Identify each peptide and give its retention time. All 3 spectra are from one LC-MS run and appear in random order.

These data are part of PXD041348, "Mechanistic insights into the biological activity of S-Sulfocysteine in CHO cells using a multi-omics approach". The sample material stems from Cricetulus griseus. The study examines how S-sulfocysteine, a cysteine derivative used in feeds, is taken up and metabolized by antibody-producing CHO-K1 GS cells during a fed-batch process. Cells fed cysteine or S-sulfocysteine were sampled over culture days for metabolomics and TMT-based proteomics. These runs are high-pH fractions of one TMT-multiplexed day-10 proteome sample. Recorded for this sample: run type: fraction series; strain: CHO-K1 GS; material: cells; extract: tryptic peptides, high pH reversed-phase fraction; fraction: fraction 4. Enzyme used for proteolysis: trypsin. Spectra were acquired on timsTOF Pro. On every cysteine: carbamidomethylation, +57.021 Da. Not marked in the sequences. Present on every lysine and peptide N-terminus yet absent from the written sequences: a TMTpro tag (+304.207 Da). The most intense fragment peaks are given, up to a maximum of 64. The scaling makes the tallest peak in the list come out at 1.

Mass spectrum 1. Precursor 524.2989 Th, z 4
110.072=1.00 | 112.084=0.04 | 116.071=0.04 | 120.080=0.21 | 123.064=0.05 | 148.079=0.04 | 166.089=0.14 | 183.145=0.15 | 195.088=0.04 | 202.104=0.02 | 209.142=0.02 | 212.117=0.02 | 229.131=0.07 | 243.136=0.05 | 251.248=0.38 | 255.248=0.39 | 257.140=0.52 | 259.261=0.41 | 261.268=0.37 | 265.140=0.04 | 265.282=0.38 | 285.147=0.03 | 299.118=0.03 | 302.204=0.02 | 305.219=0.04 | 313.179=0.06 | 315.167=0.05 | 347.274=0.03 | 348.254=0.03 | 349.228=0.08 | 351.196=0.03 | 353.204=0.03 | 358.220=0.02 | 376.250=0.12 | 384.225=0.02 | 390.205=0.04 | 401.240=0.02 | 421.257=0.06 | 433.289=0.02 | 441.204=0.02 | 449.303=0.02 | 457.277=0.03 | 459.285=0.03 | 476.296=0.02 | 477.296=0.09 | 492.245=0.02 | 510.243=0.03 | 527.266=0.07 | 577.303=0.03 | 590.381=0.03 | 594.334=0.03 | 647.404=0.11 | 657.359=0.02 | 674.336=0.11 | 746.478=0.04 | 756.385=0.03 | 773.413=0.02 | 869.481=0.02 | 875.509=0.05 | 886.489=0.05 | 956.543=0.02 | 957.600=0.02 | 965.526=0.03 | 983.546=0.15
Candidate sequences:
- ATLGVEVHPLVFHTNR (high)
Assigned peaks:
390.205,y3
527.266,y4
674.336,y5
773.413,y6
886.489,y7
983.546,y8
376.250,b1
477.296,b2
590.381,b3
647.404,b4
746.478,b5
875.509,b6
510.243,y4-NH3
756.385,y6-NH3
965.526,y8-H2O
459.285,b2-H2O
348.254,a1
449.303,a2
457.277,int. PLVF
594.334,int. PLVFH
110.072,imm(H)
120.080,imm(F)
RT (min): 98.2

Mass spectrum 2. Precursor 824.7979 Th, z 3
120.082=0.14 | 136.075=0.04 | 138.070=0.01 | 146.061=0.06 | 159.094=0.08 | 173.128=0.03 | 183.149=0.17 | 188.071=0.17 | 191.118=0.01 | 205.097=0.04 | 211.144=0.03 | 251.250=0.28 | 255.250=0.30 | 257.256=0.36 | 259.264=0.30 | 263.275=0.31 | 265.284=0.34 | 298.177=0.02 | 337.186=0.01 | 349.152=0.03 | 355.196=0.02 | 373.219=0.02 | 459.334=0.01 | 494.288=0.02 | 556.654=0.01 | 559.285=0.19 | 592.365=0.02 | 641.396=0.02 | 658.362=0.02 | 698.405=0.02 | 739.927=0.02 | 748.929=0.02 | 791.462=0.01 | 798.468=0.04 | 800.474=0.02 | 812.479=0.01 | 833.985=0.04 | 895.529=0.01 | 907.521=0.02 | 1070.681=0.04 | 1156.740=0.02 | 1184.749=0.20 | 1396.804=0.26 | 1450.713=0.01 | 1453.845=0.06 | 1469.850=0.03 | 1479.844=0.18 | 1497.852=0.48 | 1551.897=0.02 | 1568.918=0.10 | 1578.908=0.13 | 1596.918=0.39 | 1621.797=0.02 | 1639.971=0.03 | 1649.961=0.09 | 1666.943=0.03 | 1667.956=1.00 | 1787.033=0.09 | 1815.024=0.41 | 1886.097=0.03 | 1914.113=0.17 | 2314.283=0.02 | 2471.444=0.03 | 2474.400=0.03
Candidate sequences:
- KIGYNPDTVAFVPISGW (high)
Assigned peaks:
205.097,y1
349.152,y3
559.285,y5
658.362,y6
1070.681,b4
641.396,b6 2+
1396.804,b7
1497.852,b8
1596.918,b9
1667.956,b10
1815.024,b11
1914.113,b12
1479.844,b8-H2O
1578.908,b9-H2O
1649.961,b10-H2O
1469.850,a8
1568.918,a9
1639.971,a10
1787.033,a11
1886.097,a12
183.149,int. PI-CO
211.144,int. PI
298.177,int. PIS
355.196,int. PISG
120.082,imm(F)
136.075,imm(Y)
159.094,imm(W)
RT (min): 160.5

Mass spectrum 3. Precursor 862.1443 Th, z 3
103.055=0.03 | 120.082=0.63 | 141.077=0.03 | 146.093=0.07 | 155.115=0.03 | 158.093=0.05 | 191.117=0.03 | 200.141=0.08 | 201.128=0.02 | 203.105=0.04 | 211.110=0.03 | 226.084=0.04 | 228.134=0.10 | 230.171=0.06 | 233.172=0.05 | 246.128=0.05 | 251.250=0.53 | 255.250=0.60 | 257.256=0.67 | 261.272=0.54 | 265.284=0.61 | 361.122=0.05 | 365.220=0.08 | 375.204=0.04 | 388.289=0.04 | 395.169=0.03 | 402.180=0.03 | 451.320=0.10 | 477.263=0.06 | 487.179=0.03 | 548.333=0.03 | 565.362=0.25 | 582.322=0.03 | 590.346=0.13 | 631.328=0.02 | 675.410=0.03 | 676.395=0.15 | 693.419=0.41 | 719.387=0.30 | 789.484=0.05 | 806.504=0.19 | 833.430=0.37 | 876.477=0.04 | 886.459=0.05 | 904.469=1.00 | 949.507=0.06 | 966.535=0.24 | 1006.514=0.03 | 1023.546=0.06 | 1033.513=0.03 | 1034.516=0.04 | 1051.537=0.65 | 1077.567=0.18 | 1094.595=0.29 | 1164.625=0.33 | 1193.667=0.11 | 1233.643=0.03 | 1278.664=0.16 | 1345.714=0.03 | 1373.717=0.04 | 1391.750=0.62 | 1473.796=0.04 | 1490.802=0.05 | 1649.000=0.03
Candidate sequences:
- GDLENAFLNLVQCIQNK (high)
Assigned peaks:
451.320,y1
565.362,y2
693.419,y3
806.504,y4
966.535,y5
1094.595,y6
1193.667,y7
477.263,b2
590.346,b3
719.387,b4
833.430,b5
904.469,b6
1051.537,b7
1164.625,b8
1278.664,b9
1391.750,b10
548.333,y2-NH3
675.410,y3-H2O
676.395,y3-NH3
789.484,y4-NH3
949.507,y5-NH3
1077.567,y6-NH3
886.459,b6-H2O
1034.516,b7-NH3
1473.796,b11-NH3
876.477,a6
1023.546,a7
200.141,int. LN-CO
228.134,int. LN
375.204,int. FLN
402.180,int. QCI
120.082,imm(F)
RT (min): 172.6